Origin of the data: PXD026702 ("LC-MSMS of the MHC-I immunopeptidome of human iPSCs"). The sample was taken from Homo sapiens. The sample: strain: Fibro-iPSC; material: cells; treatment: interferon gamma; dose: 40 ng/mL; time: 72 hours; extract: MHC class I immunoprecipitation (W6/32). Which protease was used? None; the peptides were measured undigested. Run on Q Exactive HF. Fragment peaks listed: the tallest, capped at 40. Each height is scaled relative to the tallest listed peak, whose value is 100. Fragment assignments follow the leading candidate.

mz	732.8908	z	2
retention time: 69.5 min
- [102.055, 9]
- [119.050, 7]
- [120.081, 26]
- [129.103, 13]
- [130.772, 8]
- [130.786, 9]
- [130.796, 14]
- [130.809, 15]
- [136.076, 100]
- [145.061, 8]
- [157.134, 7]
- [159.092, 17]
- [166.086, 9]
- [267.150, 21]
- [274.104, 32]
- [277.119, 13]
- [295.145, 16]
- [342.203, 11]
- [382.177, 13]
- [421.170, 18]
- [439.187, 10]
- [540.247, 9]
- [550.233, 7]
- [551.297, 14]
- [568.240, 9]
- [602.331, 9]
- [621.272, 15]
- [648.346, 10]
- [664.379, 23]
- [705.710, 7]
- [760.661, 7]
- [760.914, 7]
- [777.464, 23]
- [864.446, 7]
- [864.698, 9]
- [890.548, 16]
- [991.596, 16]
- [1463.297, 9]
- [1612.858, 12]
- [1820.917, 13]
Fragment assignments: 136.08: Imm-Y, 551.30: y4, 664.38: y5, 777.46: y6, 890.55: y7, 991.60: y8
Rank 1: ATDDATLLIVNRY [strong, 90%]
Modified residues: none; Chemical formula: C64H105N17O22; Calculated monoisotopic mass: 1463.7620 Da; Precursor error: +3.4 ppm; Protein: E3 ubiquitin-protein ligase BRE1B (RNF40, O75150); Precursor neutral mass: 1463.767 Da